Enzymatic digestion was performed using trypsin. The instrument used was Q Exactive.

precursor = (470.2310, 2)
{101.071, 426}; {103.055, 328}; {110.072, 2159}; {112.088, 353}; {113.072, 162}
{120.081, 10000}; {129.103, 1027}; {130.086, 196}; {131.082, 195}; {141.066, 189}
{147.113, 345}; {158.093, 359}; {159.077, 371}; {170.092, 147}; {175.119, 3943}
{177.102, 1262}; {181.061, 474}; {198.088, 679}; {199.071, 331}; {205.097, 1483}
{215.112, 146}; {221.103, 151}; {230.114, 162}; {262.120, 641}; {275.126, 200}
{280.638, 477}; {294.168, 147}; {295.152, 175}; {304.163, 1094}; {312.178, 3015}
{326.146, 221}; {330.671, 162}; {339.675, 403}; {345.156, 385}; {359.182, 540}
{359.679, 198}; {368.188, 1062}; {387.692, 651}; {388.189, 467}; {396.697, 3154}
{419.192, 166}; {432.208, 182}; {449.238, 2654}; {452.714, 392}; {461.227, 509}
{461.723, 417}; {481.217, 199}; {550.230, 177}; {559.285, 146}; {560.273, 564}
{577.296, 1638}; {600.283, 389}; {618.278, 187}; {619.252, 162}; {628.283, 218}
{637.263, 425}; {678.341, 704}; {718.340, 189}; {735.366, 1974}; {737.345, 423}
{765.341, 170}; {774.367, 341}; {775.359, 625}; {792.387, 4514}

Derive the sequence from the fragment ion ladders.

The neutral mass calculated from the precursor m/z 470.2310 and charge 2+ is 938.447 Da.

y ladder, read from the C-terminal end, beginning with water plus a proton (19.018):
y1 175.119: +156.101 = R
y2 312.178: +137.059 = H
y3 449.238: +137.060 = H
y4 577.296: +128.058 = Q
y5 678.341: +101.045 = T
y6 735.366: +57.025 = G
y7 792.387: +57.021 = G
What remains between the final y ion and the whole peptide (MH+)? 147.07 = F

From a start of one proton (1.007), the b ions read from the N-terminal end:
b2 205.097: +204.090 = a gap (could be F + G, in either order)
b3 262.120: +57.023 = G
b ion 628.283: +366.163 = residues left unassigned
b ion 765.341: +137.058 = H
Last b ion to MH+ minus water: 156.10 = R

The peptide FGGTQHHR is the match, with a theoretical mass of 938.447 Da.

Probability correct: 99%
Peak annotations: [(101.07, "imm Q"), (110.07, "imm H"), (112.09, "imm R-NH3"), (120.08, "imm F"), (131.08, "internal GT-CO"), (141.07, "internal GT-H2O"), (158.09, "y1-NH3+"), (159.08, "internal GT"), (175.12, "y1+"), (177.10, "a2+"), (205.10, "b2+"), (230.11, "internal TQ"), (262.12, "b3+"), (275.13, "internal HH"), (280.64, "y4-NH3++"), (294.17, "y2-H2O+"), (295.15, "y2-NH3+"), (312.18, "y2+"), (330.67, "y5-H2O++"), (339.68, "y5++"), (345.16, "b4-H2O+"), (359.18, "y6-H2O++"), (368.19, "y6++"), (387.69, "y7-H2O++"), (396.70, "y7++"), (432.21, "y3-NH3+"), (449.24, "y3+"), (461.23, "p-H2O++"), (461.72, "p-NH3++"), (559.29, "y4-H2O+"), (560.27, "y4-NH3+"), (577.30, "y4+"), (628.28, "b6+"), (678.34, "y5+"), (718.34, "y6-NH3+"), (735.37, "y6+"), (737.35, "a7+"), (765.34, "b7+"), (775.36, "y7-NH3+"), (792.39, "y7+")]